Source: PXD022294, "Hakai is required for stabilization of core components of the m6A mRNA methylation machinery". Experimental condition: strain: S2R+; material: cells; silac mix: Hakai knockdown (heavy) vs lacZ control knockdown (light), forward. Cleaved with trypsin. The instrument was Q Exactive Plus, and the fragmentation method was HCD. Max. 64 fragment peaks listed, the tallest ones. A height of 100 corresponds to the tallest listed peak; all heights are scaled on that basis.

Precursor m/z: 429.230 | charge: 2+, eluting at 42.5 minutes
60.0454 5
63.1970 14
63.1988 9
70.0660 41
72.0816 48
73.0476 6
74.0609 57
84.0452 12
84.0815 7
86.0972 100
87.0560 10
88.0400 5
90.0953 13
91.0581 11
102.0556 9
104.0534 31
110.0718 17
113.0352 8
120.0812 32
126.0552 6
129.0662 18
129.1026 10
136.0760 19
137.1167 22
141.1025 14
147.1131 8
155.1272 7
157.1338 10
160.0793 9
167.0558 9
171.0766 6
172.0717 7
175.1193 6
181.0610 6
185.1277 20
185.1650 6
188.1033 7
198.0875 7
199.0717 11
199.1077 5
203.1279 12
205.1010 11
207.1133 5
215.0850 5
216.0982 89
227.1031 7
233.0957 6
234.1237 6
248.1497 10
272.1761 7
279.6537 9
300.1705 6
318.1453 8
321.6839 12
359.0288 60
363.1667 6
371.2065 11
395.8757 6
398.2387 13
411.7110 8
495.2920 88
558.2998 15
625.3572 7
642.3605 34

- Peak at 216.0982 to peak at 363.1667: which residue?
  Gap of 147.0685 observed, consistent with residue mass 147.0684 for phenylalanine (F).

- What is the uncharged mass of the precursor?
  856.445 Da; that is (m/z − 1.00728) times 2.

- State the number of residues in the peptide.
  Residue count: 7.

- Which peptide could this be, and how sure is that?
  TNFPNVR(+10), 90%

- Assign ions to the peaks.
    70.0660 imm P
  72.0816 imm V
  74.0609 a1
  87.0560 imm N
  120.0812 imm F
  185.1277 y1
  188.1033 a2
  198.0875 b2-H2O
  199.0717 b2-NH3
  216.0982 b2
  248.1497 y4^2
  321.6839 y5^2
  363.1667 b3
  398.2387 y3
  495.2920 y4
  642.3605 y5